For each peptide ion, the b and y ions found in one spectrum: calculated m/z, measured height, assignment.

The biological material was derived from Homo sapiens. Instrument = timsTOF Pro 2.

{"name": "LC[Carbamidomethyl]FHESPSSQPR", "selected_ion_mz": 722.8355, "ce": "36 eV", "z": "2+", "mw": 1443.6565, "masses": [272.172,274.122,400.230,421.190,487.262,558.249,574.294,671.347,687.292,758.379,774.324,887.422,1024.481,1171.549,1173.499], "heights": [80,104,192,384,400,456,368,999,240,480,336,448,815,88,312], "label": ["y2","b2","y3","b3","y4","b4","y5","y6","b5","y7","b6","y8","y9","y10","b10"]}

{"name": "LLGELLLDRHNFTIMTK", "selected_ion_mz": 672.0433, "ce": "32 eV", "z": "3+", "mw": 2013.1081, "masses": [227.175,284.197,379.201,413.239,526.324,574.306,593.333,688.361,740.401,894.477,951.019], "heights": [540,377,180,672,213,393,344,999,622,688,802], "label": ["b2","b3","y3","b4","b5","y9++","y5","y11++","y6","y15++","y16++"]}

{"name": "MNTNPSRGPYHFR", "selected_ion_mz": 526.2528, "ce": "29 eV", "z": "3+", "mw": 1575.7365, "masses": [246.091,322.187,347.138,388.696,459.246,466.746,478.224,510.262,558.789,615.810,622.310,666.334,723.355,776.384,1116.570], "heights": [143,49,257,297,425,282,351,198,999,777,124,816,336,218,168], "label": ["b2","y2","b3","y6++","y3","y7++","b9++","y8++","y9++","y10++","y4","y11++","y12++","y6","y9"]}